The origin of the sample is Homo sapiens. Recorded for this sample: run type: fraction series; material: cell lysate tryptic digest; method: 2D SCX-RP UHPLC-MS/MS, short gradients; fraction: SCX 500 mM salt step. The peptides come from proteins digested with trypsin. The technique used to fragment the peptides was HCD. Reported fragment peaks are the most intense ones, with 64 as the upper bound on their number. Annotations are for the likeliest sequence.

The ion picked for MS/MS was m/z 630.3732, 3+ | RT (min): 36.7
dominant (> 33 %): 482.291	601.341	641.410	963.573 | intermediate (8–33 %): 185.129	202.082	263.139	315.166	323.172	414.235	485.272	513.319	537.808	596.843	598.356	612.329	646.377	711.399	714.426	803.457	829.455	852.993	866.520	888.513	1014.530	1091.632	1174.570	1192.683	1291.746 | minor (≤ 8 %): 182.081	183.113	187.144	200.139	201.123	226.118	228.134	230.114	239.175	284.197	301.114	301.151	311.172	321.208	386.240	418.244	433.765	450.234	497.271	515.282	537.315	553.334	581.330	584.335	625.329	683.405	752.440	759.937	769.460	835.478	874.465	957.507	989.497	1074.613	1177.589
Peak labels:
mz,ion
183.113,int. VT-H2O
185.129,b2
200.139,y3-NH3 2+
201.123,int. VT
202.082,int. SN
226.118,int. QP
228.134,int. NI
230.114,int. TQ
284.197,b3
301.151,int. VSN
315.166,int. SNI
321.208,y6 2+
323.172,int. QPP
414.235,int. VSNI
433.765,y8 2+
482.291,y9 2+
485.272,b5
537.808,y10-NH3 2+
581.330,b6-NH3
596.843,y11 2+
598.356,b6
641.410,y6
646.377,y12 2+
752.440,y7-NH3
759.937,y14 2+
803.457,y15 2+
852.993,y16 2+
866.520,y8
888.513,y17 2+
963.573,y9
1074.613,y10-NH3
1091.632,y10
1192.683,y11
1291.746,y12
Proposed sequence: IAVSNIVTQPPQPGAIRK
Certainty: 0.99
Modifications: none
Chemical formula: C84H145N25O24
Calculated monoisotopic mass: 1888.0894 Da
Protein: Trafficking protein particle complex subunit 8 (TRAPPC8, Q9Y2L5)
Neutral mass: 1888.098 Da
Order not fixed by the main ion series: P11-Q12, P13-K18